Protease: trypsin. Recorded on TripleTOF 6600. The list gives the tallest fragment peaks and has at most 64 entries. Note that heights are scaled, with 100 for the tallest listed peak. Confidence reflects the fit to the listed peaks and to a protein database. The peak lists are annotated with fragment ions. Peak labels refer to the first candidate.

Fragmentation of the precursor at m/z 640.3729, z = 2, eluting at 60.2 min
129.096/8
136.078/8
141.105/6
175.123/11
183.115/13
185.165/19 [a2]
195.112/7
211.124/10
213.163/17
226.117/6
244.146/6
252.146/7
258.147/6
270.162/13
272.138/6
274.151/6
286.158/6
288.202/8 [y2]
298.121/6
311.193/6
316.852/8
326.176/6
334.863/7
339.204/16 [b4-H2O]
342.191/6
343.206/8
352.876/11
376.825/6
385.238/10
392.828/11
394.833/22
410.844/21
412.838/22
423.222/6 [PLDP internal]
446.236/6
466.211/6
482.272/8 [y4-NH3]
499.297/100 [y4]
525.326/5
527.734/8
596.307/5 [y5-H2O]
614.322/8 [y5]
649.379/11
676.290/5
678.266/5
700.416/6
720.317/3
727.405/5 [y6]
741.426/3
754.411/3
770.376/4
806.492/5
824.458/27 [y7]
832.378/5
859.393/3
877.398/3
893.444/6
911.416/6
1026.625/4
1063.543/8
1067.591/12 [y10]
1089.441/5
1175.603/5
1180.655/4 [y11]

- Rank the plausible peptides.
  VIGSVPLDPNLR, probability 99%

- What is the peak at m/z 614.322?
  The peak at m/z 614.322 is y5: the last 5 residues (DPNLR), charge 1+.

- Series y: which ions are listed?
  y2, y4, y5, y6, y7, y10 and y11.